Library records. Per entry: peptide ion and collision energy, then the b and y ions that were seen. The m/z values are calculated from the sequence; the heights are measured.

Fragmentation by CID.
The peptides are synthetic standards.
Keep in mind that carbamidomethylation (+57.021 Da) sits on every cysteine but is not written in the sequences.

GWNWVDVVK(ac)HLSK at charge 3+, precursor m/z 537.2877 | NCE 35
244.108|12.0 [b2+]
358.151|2.0 [b3+]
426.769|3.0 [y7++]
484.288|4.0 [y4+]
626.856|20.0 [y10++]
654.393|2.0 [y5+]
683.878|100.0 [y11++]
753.462|2.0 [y6+]

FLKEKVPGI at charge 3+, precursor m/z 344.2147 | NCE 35
132.102|4.0 [y1+]
189.123|2.0 [y2+]
261.160|7.0 [b2+]
286.176|3.0 [y3+]
373.234|3.0 [b6++]
385.742|6.0 [y7++]
421.760|5.0 [b7++]
442.284|8.0 [y8++]
450.271|100.0 [b8++]

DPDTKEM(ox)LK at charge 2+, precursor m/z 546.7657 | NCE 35
383.212|4.0 [y6++]
440.726|7.0 [y7++]
489.252|100.0 [y8++]
664.370|1.0 [y5+]
765.417|4.0 [y6+]

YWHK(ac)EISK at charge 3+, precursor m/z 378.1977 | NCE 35
147.113|3.0 [y1+]
234.145|5.0 [y2+]
244.108|5.0 [b3++]
323.692|20.0 [y5++]
329.161|4.0 [b4++]
347.229|10.0 [y3+]
350.150|6.0 [b2+]
392.222|48.0 [y6++]
393.682|6.0 [b5++]
450.224|4.0 [b6++]
476.271|8.0 [y4+]
485.261|100.0 [y7++]
487.209|7.0 [b3+]
493.740|3.0 [b7++]
646.377|11.0 [y5+]
783.436|1.0 [y6+]
786.357|2.0 [b5+]

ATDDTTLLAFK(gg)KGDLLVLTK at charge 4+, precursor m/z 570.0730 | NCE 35
173.092|2.0 [b2+]
459.282|2.0 [y11+++]
460.313|2.0 [y4+]
482.961|8.0 [y12+++]
493.816|1.0 [y9++]
520.656|10.0 [y13+++]
531.270|1.0 [b14+++]
558.350|3.0 [y14+++]
592.033|1.0 [y15+++]
605.241|1.0 [b6+]
614.885|3.0 [y10++]
625.715|4.0 [y16+++]
664.058|7.0 [y17+++]
686.481|1.0 [y6+]
688.419|21.0 [y11++]
702.400|100.0 [y18+++]
718.325|3.0 [b7+]
723.938|18.0 [y12++]
736.083|16.0 [y19+++]
780.480|9.0 [y13++]
831.409|1.0 [b8+]
837.022|4.0 [y14++]
887.545|2.0 [y15++]
938.069|1.0 [y16++]

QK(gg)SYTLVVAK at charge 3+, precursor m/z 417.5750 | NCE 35
147.113|8.0 [y1+]
186.106|1.0 [b2++]
208.647|21.0 [y4++]
218.150|46.0 [y2+]
265.189|30.0 [y5++]
311.153|10.0 [b4++]
315.713|25.0 [y6++]
317.218|100.0 [y3+]
361.677|36.0 [b5++]
371.204|2.0 [b2+]
397.245|5.0 [y7++]
418.219|2.0 [b6++]
440.761|1.0 [y8++]
458.236|18.0 [b3+]
467.753|33.0 [b7++]
517.287|6.0 [b8++]
529.371|72.0 [y5+]
552.806|3.0 [b9++]
561.830|1.0 [y9++]
621.299|8.0 [b4+]
630.419|18.0 [y6+]
722.347|19.0 [b5+]
835.431|19.0 [b6+]
934.499|1.0 [b7+]

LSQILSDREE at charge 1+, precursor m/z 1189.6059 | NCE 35
433.204|86.0 [y3+]
442.266|11.0 [b4+]
548.231|5.0 [y4+]
555.350|8.0 [b5+]
635.263|8.0 [y5+]
642.382|2.0 [b6+]
748.347|10.0 [y6+]
757.409|4.0 [b7+]
861.431|13.0 [y7+]
913.510|71.0 [b8+]
989.490|10.0 [y8+]
1042.553|100.0 [b9+]
1076.522|9.0 [y9+]

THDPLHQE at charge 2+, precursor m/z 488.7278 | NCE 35
239.114|72.0 [b2+]
276.119|12.0 [y2+]
351.172|5.0 [b6++]
354.141|67.0 [b3+]
413.178|19.0 [y3+]
415.201|64.0 [b7++]
438.204|34.0 [y7++]
526.262|2.0 [y4+]
564.278|10.0 [b5+]
623.315|91.0 [y5+]
701.337|35.0 [b6+]
738.342|100.0 [y6+]

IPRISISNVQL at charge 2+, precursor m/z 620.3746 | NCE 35
260.160|16.0 [y2+]
359.229|4.0 [y3+]
367.245|7.0 [b3+]
384.242|2.0 [b7++]
441.264|7.0 [b8++]
473.272|2.0 [y4+]
480.329|7.0 [b4+]
490.798|26.0 [b9++]
554.827|100.0 [b10++]
560.304|8.0 [y5+]
563.833|15.0 [y10++]
567.361|5.0 [b5+]
673.388|2.0 [y6+]
680.445|23.0 [b6+]
760.420|2.0 [y7+]
767.477|6.0 [b7+]
873.504|3.0 [y8+]
881.520|17.0 [b8+]
980.589|69.0 [b9+]
1029.605|1.0 [y9+]
1108.647|3.0 [b10+]